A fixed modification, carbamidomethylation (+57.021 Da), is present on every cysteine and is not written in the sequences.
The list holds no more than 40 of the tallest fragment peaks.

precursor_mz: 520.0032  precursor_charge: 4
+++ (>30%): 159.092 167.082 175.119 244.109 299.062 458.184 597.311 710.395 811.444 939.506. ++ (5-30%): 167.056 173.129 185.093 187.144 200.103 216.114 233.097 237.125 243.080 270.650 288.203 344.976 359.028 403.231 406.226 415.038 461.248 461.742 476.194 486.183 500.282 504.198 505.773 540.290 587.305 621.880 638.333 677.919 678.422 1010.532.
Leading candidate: EMGWIADTYAQTIGHLDR, 0.99
Mods: none; Calculated monoisotopic mass: 2075.9735 Da; Precursor mass error: +4.9 ppm; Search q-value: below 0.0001; Order taken from the database: E1-T8, L16-D17
Fragment matches: 159.092 is Imm-W; 175.119 is y1; 200.103 is AQ internal; 216.114 is GW-28 internal; 233.097 is a2; 243.080 is b2-18; 244.109 is GW internal; 270.650 is y4^2; 403.231 is y3; 406.226 is y7^2; 461.248 is y8-18^2; 461.742 is y8-17^2; 486.183 is b4-18; 505.773 is y9^2; 540.290 is y4; 587.305 is y10^2; 597.311 is y5; 710.395 is y6; 811.444 is y7; 939.506 is y8; 1010.532 is y9

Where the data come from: Enzyme used for proteolysis: trypsin. The data were collected using HCD fragmentation.